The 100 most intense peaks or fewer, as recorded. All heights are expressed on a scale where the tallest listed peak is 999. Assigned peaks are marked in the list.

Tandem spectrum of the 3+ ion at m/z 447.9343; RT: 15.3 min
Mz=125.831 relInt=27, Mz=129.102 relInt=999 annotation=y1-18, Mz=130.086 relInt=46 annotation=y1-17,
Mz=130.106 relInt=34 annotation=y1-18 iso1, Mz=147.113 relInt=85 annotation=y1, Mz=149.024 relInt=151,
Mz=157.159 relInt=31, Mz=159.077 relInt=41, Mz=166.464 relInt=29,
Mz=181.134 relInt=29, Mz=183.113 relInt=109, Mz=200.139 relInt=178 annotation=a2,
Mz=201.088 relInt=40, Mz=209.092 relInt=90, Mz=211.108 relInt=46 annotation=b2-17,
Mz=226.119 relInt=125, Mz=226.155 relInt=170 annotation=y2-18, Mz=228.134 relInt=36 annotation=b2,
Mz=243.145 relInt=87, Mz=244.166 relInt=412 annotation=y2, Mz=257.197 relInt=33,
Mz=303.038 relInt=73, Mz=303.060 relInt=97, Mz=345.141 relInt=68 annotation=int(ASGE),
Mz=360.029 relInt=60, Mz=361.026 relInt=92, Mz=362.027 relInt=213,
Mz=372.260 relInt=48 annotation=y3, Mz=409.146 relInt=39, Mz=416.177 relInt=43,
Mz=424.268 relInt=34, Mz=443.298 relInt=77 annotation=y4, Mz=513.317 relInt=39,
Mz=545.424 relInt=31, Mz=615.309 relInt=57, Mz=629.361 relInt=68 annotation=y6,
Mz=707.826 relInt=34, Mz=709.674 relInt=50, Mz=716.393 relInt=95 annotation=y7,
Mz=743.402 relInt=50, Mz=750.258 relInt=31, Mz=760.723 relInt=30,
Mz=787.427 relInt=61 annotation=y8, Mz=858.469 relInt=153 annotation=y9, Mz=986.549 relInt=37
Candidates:
1) LNKKAASGEAKPK [almost certain, 99%]
Mods: none; Bond coverage: 9 of 12; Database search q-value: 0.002; Order not fixed by the main ion series: L1-N2, G8-E9

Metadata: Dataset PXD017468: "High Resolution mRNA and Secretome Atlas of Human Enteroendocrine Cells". Origin (species): Homo sapiens. Experimental condition: material: organoid conditioned medium; treatment: forskolin; dose: 10 µM; time: 24 h secretion after 5 days differentiation; extract: 10 kDa filtrate, endogenous peptides. The proteins had been digested by trypsin. Instrument: Q Exactive HF (fragmentation by HCD).